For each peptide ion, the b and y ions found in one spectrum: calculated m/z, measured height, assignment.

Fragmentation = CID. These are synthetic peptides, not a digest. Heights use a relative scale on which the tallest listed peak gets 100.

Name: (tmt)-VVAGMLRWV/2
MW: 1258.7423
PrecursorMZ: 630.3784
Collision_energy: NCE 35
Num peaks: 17
287.179 8 y4++
304.166 4 y2
329.239 31 b1
428.307 20 b2
460.267 3 y3
478.799 100 b7++
499.344 15 b3
556.366 11 b4
571.839 19 b8++
573.351 4 y4
687.406 28 b5
704.391 4 y5
761.413 20 y6
800.490 18 b6
832.450 35 y7
931.518 60 y8
956.591 1 b7

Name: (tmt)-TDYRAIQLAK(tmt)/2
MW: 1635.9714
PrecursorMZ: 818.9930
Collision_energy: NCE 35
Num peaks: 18
331.218 1 b1
376.276 9 y1
446.245 10 b2
447.313 5 y2
514.843 1 y7++
560.397 3 y3
596.374 100 y8++
631.359 2 b9++
653.888 3 y9++
688.456 3 y4
765.409 4 b4
801.540 8 y5
872.577 4 y6
949.530 2 b6
1077.589 1 b7
1190.673 2 b8
1191.741 11 y8
1261.710 5 b9

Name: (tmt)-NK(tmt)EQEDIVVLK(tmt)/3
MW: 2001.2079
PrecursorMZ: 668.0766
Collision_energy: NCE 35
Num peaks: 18
351.239 1 b2++
376.276 15 y1
415.760 7 b3++
479.790 5 b4++
489.360 25 y2
544.311 12 b5++
588.428 31 y3
601.825 100 b6++
658.367 26 b7++
687.497 20 y4
707.901 38 b8++
757.435 21 b9++
800.581 24 y5
813.977 6 b10++
830.514 2 b3
915.608 7 y6
1044.650 2 y7
1172.709 1 y8

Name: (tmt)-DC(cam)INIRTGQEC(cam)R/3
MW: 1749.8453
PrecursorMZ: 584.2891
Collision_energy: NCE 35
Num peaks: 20
175.119 1 y1
335.150 35 y2
345.197 8 b1
464.192 2 y3
501.274 11 b6++
505.228 10 b2
510.256 5 y8++
551.797 15 b7++
567.278 4 y9++
592.251 1 y4
618.312 7 b3
623.820 2 y10++
644.337 20 b9++
649.272 9 y5
703.835 35 y11++
708.859 100 b10++
732.355 15 b4
750.320 17 y6
788.874 19 b11++
845.439 4 b5

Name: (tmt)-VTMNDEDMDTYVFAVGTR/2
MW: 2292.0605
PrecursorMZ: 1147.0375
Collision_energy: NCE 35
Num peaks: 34
329.239 4 b1
430.286 4 b2
432.257 2 y4
503.294 4 y5
561.327 9 b3
564.788 1 y10++
630.308 5 y11++
650.362 9 y6
675.370 10 b4
687.822 2 y12++
749.430 7 y7
752.343 6 y13++
790.397 45 b5
809.856 2 y14++
912.494 9 y8
919.439 18 b6
932.398 9 y16++
1013.541 69 y9
1034.466 38 b7
1128.568 100 y10
1165.507 4 b8
1259.609 64 y11
1280.534 48 b9
1374.636 18 y12
1381.581 3 b10
1503.678 35 y13
1544.645 9 b11
1618.705 11 y14
1643.713 15 b12
1732.748 12 y15
1790.781 1 b13
1861.819 4 b14
1863.789 10 y16
1964.836 29 y17

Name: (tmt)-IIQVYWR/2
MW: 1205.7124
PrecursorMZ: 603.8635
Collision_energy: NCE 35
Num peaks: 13
175.119 7 y1
343.254 47 b1
361.198 7 y2
376.198 14 y5++
456.338 24 b2
524.262 12 y3
584.397 47 b3
623.330 13 y4
683.465 77 b4
751.389 30 y5
846.529 100 b5
864.473 92 y6
1032.608 24 b6

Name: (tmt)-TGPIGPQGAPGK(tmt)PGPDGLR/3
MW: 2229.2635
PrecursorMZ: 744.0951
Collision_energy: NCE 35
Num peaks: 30
331.218 3 b1
345.224 37 y3
388.239 3 b2
534.822 2 y8++
598.376 14 b4
611.859 18 y10++
647.377 2 y11++
655.398 17 b5
675.888 4 y12++
711.378 24 y7
760.453 33 b12++
788.444 7 y14++
808.980 1 b13++
816.955 13 y15++
837.491 3 b14++
873.497 2 y16++
880.509 3 b7
922.023 9 y17++
937.530 4 b8
943.530 100 b16++
950.534 14 y18++
972.041 2 b17++
1008.568 14 b9
1028.583 12 b18++
1068.636 1 y8
1125.658 1 y9
1162.642 1 b11
1222.711 12 y10
1350.769 1 y12
1519.900 1 b12

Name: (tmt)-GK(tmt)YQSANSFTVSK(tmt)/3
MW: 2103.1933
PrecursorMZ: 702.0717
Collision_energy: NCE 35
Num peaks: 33
322.728 2 b2++
376.276 26 y1
404.260 7 b3++
405.750 1 y5++
463.308 69 y2
468.289 15 b4++
511.805 33 b5++
547.324 30 b6++
562.376 47 y3
585.322 1 y9++
604.345 86 b7++
644.450 11 b2
647.861 100 b8++
663.424 82 y4
721.396 51 b9++
730.883 3 y11++
771.919 78 b10++
807.513 10 b3
810.492 28 y5
821.454 38 b11++
864.970 25 b12++
897.524 25 y6
909.512 3 y12++
935.571 17 b4
1011.567 15 y7
1022.604 3 b5
1082.604 5 y8
1093.641 5 b6
1169.636 5 y9
1207.684 2 b7
1297.695 2 y10
1441.784 1 b9
1542.832 1 b10